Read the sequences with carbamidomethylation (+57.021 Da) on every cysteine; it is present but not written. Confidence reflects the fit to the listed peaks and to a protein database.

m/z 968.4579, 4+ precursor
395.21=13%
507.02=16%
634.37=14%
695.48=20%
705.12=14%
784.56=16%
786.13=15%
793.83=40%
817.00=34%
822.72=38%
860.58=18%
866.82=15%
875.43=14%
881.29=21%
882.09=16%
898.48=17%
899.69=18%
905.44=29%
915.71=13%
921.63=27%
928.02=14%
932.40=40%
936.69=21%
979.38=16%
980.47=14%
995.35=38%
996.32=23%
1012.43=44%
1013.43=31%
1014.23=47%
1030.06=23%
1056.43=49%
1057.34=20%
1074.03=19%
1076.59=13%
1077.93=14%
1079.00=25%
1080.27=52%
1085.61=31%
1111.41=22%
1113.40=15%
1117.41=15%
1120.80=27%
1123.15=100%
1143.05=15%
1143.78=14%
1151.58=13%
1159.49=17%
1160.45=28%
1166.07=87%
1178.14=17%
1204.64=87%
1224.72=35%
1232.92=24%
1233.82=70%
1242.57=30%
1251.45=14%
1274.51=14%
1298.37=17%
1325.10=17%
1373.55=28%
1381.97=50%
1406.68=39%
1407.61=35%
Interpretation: ITGPNETANNPPAEPQAGGPGKSVKAIYDYQAQEDNE (high, 90%)
Theoretical neutral mass: 3869.7980 Da
Matched intensity: 34%
Bond coverage: 12 of 36
From protein: Protein app1 (app1, Q9P7E8)
Residues: 782-818
Organism: Schizosaccharomyces pombe
Measured neutral mass: 3869.802 Da
Fragment matches: y5 634.37; y6 705.12; y9 1111.41; y10 1274.51; y13++ 793.83; y21++ 1120.80; y23+++ 822.72; y26++ 1381.97; y26+++ 921.63; y29+++ 1030.06; b9 898.48; b10 1012.43; b14 1406.68; b24++ 1143.05; b26++ 1242.57; b32+++ 1080.27; y8-NH3 or y17++ 979.38; y19++ or b31+++ 1056.43; b10 isotope 1013.43; b14 isotope 1407.61

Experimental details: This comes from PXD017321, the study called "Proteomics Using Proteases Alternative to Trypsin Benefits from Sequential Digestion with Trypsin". The sample originates from Schizosaccharomyces pombe OY26. Experimental condition: strain: oy26; material: whole cell lysate; extract: in-gel digest with GluC. Digested with Glu-C. Recorded with CID fragmentation (instrument: LTQ Orbitrap Elite). Fragments were measured at unit resolution, so match them within 0.5 m/z.